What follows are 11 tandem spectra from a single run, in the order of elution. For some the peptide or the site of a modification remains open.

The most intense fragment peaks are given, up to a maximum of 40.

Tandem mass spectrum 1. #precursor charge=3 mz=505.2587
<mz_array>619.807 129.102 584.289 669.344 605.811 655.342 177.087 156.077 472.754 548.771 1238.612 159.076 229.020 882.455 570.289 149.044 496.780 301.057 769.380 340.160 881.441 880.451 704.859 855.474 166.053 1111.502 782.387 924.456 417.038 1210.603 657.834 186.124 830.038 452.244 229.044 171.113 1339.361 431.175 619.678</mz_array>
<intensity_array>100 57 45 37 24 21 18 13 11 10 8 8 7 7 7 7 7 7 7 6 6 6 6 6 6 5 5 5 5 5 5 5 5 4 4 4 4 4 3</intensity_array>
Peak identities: 177.087 -> y2, 186.124 -> b2, 548.771 -> b11++, 584.289 -> b12++, 1238.612 -> b13, 619.807 -> b13++, 669.344 -> b14++, 704.859 -> b15++, 159.076 -> y2-H2O, 171.113 -> internal AV
Call: KGEAAAERPGEAAVAS - probable, 90%

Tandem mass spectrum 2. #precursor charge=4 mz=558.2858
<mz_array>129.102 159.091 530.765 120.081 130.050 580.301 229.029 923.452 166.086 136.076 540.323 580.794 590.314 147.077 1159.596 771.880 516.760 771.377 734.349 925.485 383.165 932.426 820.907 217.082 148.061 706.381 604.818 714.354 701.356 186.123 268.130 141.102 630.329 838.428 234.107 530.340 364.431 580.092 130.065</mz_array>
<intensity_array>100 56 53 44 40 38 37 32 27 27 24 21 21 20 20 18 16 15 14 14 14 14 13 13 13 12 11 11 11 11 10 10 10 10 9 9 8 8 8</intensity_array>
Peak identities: 147.077 -> y1, 234.107 -> y2, 590.314 -> y5, 701.356 -> y21+++, 923.452 -> b9, 530.765 -> b10++, 1159.596 -> b11, 580.301 -> b11++, 714.354 -> b15++, 771.377 -> b16++, 820.907 -> b17++, 130.050 -> y1-NH3, 217.082 -> y2-NH3, 383.165 -> internal PGGGN, 771.880 -> b16++ iso1
Call: KVGSLDN[+0.9840]AHHVPGGGNVKIDSQ - likely, 80%

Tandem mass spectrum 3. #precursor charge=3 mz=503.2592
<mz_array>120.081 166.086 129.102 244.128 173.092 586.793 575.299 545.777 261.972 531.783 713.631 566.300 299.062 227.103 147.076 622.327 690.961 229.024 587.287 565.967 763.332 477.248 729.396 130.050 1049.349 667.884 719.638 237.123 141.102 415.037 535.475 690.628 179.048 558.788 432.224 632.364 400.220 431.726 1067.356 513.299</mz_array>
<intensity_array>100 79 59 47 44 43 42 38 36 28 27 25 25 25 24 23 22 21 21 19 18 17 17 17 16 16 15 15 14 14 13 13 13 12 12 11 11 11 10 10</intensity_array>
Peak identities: none
Call: no confident match

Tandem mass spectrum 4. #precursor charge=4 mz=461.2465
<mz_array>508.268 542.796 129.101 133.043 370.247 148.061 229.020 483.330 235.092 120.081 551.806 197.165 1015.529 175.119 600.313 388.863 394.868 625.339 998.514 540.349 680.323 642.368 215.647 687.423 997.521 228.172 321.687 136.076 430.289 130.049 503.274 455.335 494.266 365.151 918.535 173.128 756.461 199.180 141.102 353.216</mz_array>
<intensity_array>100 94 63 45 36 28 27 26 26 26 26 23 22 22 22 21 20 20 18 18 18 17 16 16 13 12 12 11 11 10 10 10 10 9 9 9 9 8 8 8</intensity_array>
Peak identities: none
Call: no reliable match

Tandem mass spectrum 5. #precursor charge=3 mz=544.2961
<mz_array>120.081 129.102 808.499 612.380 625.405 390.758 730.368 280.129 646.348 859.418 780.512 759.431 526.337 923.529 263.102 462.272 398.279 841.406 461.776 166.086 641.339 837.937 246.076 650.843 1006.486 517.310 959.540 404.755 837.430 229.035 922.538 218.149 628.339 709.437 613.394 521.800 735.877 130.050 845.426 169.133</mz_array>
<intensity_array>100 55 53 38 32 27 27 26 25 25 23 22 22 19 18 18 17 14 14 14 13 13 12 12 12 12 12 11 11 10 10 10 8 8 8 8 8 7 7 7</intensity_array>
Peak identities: 218.149 -> y2, 730.368 -> y8, 859.418 -> y9, 1006.486 -> y10, 398.279 -> b4, 526.337 -> b5, 625.405 -> b6, 129.102 -> y1-H2O, 841.406 -> y9-H2O, 641.339 -> b13-NH3++, 120.081 -> imm(F)
Call: KAVVQVFEGT[-18.0106]SGIDAK - unlikely, 15% / KAVVQVFEGTS[-18.0106]GIDAK - unlikely, 15%
The peaks do not settle the modification site.

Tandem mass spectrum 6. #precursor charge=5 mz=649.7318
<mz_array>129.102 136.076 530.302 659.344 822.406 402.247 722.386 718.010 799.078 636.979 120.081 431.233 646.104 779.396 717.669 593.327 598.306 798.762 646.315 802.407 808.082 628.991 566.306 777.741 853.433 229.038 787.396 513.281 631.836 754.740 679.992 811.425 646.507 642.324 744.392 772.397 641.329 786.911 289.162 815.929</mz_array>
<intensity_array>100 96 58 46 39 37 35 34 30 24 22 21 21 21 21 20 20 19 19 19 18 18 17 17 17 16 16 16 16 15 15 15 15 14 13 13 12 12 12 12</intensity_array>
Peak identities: 289.162 -> y2, 402.247 -> y3, 530.302 -> y4, 659.344 -> y5, 822.406 -> y6, 593.327 -> b5, 722.386 -> b18+++, 754.740 -> b19+++, 808.082 -> b20+++, 513.281 -> y4-NH3, 641.329 -> y5-H2O, 642.324 -> y5-NH3, 120.081 -> imm(F), 136.076 -> imm(Y)
Call: KYSTIPKFGIEKEVRVC[+57.0215]EPC[+57.0215]YEQLNR selected as M+1 - probable, 90%

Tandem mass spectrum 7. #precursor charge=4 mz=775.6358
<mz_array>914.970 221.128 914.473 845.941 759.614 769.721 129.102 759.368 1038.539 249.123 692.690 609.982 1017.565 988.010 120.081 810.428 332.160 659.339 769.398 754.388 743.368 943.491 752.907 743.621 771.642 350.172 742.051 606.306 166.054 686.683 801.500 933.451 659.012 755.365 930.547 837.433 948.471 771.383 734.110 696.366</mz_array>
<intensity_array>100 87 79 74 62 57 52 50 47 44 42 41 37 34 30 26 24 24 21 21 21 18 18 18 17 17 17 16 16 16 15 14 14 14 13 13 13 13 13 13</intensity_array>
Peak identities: none
Call: not identified

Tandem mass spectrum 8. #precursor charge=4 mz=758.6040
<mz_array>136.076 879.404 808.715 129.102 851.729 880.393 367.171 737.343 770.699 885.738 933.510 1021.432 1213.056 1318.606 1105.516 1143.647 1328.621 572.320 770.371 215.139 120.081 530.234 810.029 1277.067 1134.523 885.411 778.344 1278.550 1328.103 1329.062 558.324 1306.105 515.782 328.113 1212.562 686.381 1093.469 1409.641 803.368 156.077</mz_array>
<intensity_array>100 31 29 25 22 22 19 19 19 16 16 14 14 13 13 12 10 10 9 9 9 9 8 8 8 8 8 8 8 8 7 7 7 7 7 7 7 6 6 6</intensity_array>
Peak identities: 215.139 -> y2, 1093.469 -> b9, 1105.516 -> b18++, 737.343 -> b18+++, 770.371 -> b19+++, 1212.562 -> b20++, 808.715 -> b20+++, 1277.067 -> b21++, 851.729 -> b21+++, 885.411 -> b22+++, 1318.606 -> b22-H2O++, 120.081 -> imm(F), 136.076 -> imm(Y), 770.699 -> b19+++ iso1, 885.738 -> b22+++ iso1, 1213.056 -> b20++ iso1
Call: KC[+57.0215]C[+57.0215]TESLVN[+0.9840]RRPC[+57.0215]FSALEVDETYVP - probable, 85%

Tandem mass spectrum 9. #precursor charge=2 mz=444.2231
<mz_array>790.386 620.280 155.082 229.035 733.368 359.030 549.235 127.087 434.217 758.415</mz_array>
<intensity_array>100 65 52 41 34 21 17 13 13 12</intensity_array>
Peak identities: 434.217 -> y3, 620.280 -> y5, 733.368 -> y6, 790.386 -> y7, 155.082 -> b2, 127.087 -> a2
Call: PGIADRMQ - confident, 99%

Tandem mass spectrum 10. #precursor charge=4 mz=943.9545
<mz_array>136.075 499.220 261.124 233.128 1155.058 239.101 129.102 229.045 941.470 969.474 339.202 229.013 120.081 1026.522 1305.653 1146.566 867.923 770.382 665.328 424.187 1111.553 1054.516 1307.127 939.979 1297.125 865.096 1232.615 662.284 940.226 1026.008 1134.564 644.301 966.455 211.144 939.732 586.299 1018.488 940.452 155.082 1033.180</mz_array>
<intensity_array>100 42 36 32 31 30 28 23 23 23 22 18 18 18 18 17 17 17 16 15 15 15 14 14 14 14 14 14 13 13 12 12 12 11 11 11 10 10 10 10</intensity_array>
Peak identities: 239.101 -> y2, 499.220 -> y4, 662.284 -> y5, 644.301 -> b5, 586.299 -> b9++, 969.474 -> b16++, 1026.008 -> b17++, 1054.516 -> b18++, 1111.553 -> b19++, 1155.058 -> b20++, 770.382 -> b20+++, 1305.653 -> b23++, 1146.566 -> b20-NH3++, 1297.125 -> b23-NH3++, 155.082 -> internal PG, 211.144 -> internal PL, 233.128 -> internal YP-CO, 261.124 -> internal YP, 339.202 -> internal PLQ, 424.187 -> internal YYP, 665.328 -> internal PLQYY, 120.081 -> imm(F), 136.075 -> imm(Y)
Call: KRDEDKDK[+57.0215]VGNVEYFGLGNSPGFPLQYYPYYG - unlikely, 10% / KRDEDK[+57.0215]DKVGNVEYFGLGNSPGFPLQYYPYYG - unlikely, 10% / KRDEDKD[+57.0215]KVGNVEYFGLGNSPGFPLQYYPYYG - unlikely, 5% / KRDEDKDKVGNVE[+57.0215]YFGLGNSPGFPLQYYPYYG - unlikely, 5%
The peaks do not settle the modification site.

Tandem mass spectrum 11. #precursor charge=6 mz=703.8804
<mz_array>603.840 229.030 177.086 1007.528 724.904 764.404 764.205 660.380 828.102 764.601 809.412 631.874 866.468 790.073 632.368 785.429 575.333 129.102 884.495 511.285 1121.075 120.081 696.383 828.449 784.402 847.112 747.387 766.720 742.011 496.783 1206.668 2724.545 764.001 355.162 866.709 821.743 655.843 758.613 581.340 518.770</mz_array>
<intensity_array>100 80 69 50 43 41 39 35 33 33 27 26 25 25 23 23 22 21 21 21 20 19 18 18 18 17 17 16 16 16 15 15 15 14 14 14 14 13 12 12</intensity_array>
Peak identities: 177.086 -> y2, 1206.668 -> b10, 603.840 -> b10++, 660.380 -> b11++, 724.904 -> b12++, 355.162 -> internal PEQ, 120.081 -> imm(F)
Call: KH[+57.0215]VPRAVFVDLEPTVIDEVRTGTYRQLFHPEQLITG - unlikely, 30%

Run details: The sample analysed here came from Homo sapiens. Digestion: Lys-N. Spectra were acquired by HCD fragmentation; the instrument was Orbitrap Eclipse.